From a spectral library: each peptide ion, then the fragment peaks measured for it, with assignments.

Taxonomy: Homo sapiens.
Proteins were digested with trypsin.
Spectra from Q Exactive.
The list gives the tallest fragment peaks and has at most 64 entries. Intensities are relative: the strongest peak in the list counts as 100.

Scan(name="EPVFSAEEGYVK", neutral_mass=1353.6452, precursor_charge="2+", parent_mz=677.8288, peaks=[
    (145.097, 19),
    (147.113, 15, "y1"),
    (169.133, 6),
    (173.092, 14),
    (175.118, 12),
    (181.097, 7),
    (197.128, 5),
    (199.108, 7, "a2"),
    (201.123, 6),
    (204.134, 7),
    (209.091, 10, "b2-H2O"),
    (211.107, 4),
    (219.149, 10),
    (223.155, 11),
    (235.108, 6),
    (244.129, 4),
    (246.180, 6, "y2"),
    (247.107, 4),
    (249.160, 5),
    (251.150, 16),
    (256.128, 9),
    (280.165, 20),
    (308.161, 6, "b3-H2O"),
    (368.154, 6),
    (409.244, 4, "y3"),
    (427.234, 8),
    (466.266, 15, "y4"),
    (542.258, 5, "b5-H2O"),
    (595.304, 16, "y5"),
    (613.375, 14),
    (632.312, 5),
    (655.337, 6),
    (659.346, 13),
    (688.338, 6),
    (724.353, 16, "y6"),
    (754.367, 4),
    (759.418, 6),
    (765.373, 5),
    (775.385, 10),
    (795.387, 47, "y7"),
    (816.824, 8),
    (853.410, 5),
    (882.418, 100, "y8"),
    (888.463, 8),
    (897.508, 5),
    (997.487, 8),
    (1002.479, 7),
    (1007.508, 6),
    (1029.488, 58, "y9"),
    (1101.549, 5),
    (1107.538, 40),
    (1110.566, 8),
    (1128.554, 16, "y10"),
    (1167.629, 5),
    (1220.613, 12),
    (1306.656, 15),
    (1339.673, 11),
    (1354.749, 52),
    (1357.684, 46),
    (1382.635, 9),
    (1462.699, 6),
    (1494.669, 7),
    (1533.746, 6),
    (1690.887, 26)
])
Certainty: 99%

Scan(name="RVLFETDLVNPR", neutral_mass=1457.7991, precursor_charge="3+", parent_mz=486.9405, peaks=[
    (143.081, 4),
    (157.133, 2),
    (175.119, 11, "y1"),
    (185.128, 2),
    (185.164, 4),
    (195.076, 2),
    (199.180, 8),
    (201.123, 10, "DL-CO internal"),
    (217.081, 7, "TD internal"),
    (227.175, 6),
    (229.117, 2, "DL internal"),
    (234.144, 5),
    (242.149, 4),
    (249.159, 46),
    (255.144, 19, "y2-NH3"),
    (256.174, 2, "b2"),
    (272.171, 24, "y2"),
    (277.120, 3),
    (277.154, 52),
    (288.191, 2),
    (341.266, 5, "a3"),
    (345.216, 2),
    (347.228, 3),
    (348.190, 4),
    (350.708, 2),
    (369.188, 9, "y3-NH3"),
    (369.260, 30, "b3"),
    (371.191, 3),
    (386.214, 54, "y3"),
    (390.238, 19),
    (400.229, 33),
    (460.314, 3),
    (471.266, 74),
    (485.282, 99, "y4"),
    (489.184, 5),
    (516.328, 48, "b4"),
    (561.315, 3),
    (584.349, 66),
    (589.354, 13),
    (593.293, 3),
    (598.365, 53, "y5"),
    (617.376, 13, "a5"),
    (632.349, 4),
    (645.371, 57, "b5"),
    (697.434, 94),
    (700.385, 10),
    (702.387, 6),
    (713.393, 43, "y6"),
    (717.413, 27),
    (728.408, 11, "b6-H2O"),
    (746.419, 6, "b6"),
    (756.352, 2),
    (789.467, 3),
    (796.432, 2, "y7-H2O"),
    (810.519, 8),
    (813.469, 2),
    (814.438, 20, "y7"),
    (830.495, 26),
    (843.432, 28, "b7-H2O"),
    (861.445, 100, "b7"),
    (901.535, 3),
    (925.469, 2, "y8-H2O"),
    (956.513, 5, "b8-H2O"),
    (974.526, 16, "b8")
])
Certainty: 99%

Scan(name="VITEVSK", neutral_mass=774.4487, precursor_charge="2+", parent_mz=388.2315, peaks=[
    (147.112, 5, "y1"),
    (158.092, 2),
    (159.112, 2, "VS-CO internal"),
    (173.128, 3),
    (175.118, 10),
    (185.164, 51, "a2"),
    (187.107, 2, "VS internal"),
    (201.124, 1),
    (203.102, 4, "TE-CO internal"),
    (213.159, 8, "b2"),
    (215.138, 2, "IT internal"),
    (216.134, 4, "y2-H2O"),
    (223.063, 4),
    (225.042, 2),
    (231.097, 18, "TE internal"),
    (234.144, 25, "y2"),
    (246.155, 2),
    (285.009, 2),
    (288.202, 7),
    (299.060, 4),
    (315.201, 1, "y3-H2O"),
    (326.170, 3, "ITE-H2O internal"),
    (329.689, 1, "y6-H2O++"),
    (330.164, 5, "TEV internal"),
    (333.212, 21, "y3"),
    (344.180, 1, "ITE internal"),
    (355.068, 13),
    (390.231, 7),
    (399.184, 2),
    (417.196, 3, "TEVS internal"),
    (425.239, 2, "b4-H2O"),
    (443.248, 3, "b4"),
    (444.245, 4, "y4-H2O"),
    (461.252, 1),
    (462.255, 7, "y4"),
    (489.254, 3),
    (532.274, 2),
    (535.810, 1),
    (545.292, 6, "y5-H2O"),
    (563.302, 100, "y5"),
    (573.286, 2),
    (574.346, 4),
    (576.308, 2),
    (598.330, 1),
    (602.334, 3),
    (620.351, 3),
    (645.357, 3),
    (658.378, 5, "y6-H2O"),
    (676.386, 28, "y6"),
    (757.442, 4),
    (759.425, 7),
    (777.448, 55),
    (812.469, 5),
    (1038.564, 5)
])
Certainty: 98%